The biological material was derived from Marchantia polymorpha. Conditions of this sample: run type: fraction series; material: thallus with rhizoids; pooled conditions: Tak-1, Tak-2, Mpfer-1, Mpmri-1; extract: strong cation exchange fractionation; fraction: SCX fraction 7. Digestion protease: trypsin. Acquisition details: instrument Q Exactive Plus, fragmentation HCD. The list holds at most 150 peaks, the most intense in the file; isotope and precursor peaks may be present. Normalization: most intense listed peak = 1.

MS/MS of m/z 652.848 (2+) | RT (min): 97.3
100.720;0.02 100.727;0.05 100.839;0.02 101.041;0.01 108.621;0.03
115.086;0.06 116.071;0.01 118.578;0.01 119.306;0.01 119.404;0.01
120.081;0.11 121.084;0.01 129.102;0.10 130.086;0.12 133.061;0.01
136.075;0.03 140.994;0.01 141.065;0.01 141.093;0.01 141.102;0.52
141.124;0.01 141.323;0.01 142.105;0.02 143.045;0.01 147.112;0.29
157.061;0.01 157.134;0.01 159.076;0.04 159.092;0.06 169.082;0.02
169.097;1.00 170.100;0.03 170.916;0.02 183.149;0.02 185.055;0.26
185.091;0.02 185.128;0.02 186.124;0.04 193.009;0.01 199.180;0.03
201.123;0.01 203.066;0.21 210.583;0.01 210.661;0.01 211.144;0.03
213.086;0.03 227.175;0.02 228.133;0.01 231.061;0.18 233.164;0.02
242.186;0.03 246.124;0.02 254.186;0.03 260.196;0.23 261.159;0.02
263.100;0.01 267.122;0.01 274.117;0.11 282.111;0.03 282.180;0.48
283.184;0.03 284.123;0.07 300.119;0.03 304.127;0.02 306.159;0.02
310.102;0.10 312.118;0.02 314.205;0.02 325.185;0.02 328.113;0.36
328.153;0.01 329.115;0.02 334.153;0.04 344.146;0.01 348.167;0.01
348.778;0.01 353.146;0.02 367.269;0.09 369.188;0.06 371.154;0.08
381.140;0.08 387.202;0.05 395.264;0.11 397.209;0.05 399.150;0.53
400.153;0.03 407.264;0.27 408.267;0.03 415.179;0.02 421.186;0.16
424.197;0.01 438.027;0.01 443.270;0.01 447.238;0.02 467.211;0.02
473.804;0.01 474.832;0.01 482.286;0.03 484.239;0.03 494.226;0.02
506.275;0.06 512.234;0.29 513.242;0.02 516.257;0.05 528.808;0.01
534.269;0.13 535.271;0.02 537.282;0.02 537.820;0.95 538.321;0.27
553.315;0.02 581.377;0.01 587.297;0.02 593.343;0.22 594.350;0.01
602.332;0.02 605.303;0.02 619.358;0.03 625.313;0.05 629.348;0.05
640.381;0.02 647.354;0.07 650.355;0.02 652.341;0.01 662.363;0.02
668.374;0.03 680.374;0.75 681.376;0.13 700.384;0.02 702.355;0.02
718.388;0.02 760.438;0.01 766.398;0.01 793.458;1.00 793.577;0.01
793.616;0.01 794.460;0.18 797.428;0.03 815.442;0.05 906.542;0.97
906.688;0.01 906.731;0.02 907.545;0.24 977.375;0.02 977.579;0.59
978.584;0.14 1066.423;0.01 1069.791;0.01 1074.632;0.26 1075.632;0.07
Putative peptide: DDPALISWFLK
Confidence: almost certain
Molecular formula: C63H93N13O17 | Theoretical neutral mass: 1303.6812 Da | Bond coverage: 9 of 10 | Measured neutral mass: 1303.681 Da | Residues the ladder does not order: none
Fragment matches:
120.081 → immonium F
121.084 → immonium F isotope
129.102 → y1-H2O
130.086 → y1-NH3
141.102 → PA-CO internal
142.105 → PA-CO internal isotope
147.112 → y1
157.134 → AL-CO internal
159.092 → immonium W
169.097 → PA internal
170.100 → PA internal isotope
185.091 → DP-CO internal
185.128 → AL internal
199.180 → LI-CO internal
201.123 → IS internal
203.066 → a2
213.086 → DP internal
227.175 → LI internal
231.061 → b2
233.164 → FL-CO internal
242.186 → y2-H2O
246.124 → SW-CO internal
260.196 → y2
261.159 → FL internal
274.117 → SW internal
282.180 → PAL internal
283.184 → PAL internal isotope
284.123 → DPA internal
300.119 → a3
306.159 → WF-CO internal
310.102 → b3-H2O
314.205 → LIS internal
328.113 → b3
329.115 → b3 isotope
334.153 → WF internal
371.154 → a4
381.140 → b4-H2O
387.202 → ISW internal
395.264 → PALI internal
397.209 → DPAL internal
399.150 → b4
400.153 → b4 isotope
407.264 → y3
408.267 → y3 isotope
421.186 → SWF internal
447.238 → WFL internal
484.239 → a5
494.226 → b5-H2O
512.234 → b5
534.269 → ISWF internal
535.271 → ISWF internal isotope
537.820 → y9 2+
538.321 → y9 2+ isotope
593.343 → y4
594.350 → y4 isotope
625.313 → b6
662.363 → y5-H2O
668.374 → PALISW internal
680.374 → y5
681.376 → y5 isotope
793.458 → y6
794.460 → y6 isotope
906.542 → y7
907.545 → y7 isotope
977.579 → y8
978.584 → y8 isotope
1074.632 → y9
1075.632 → y9 isotope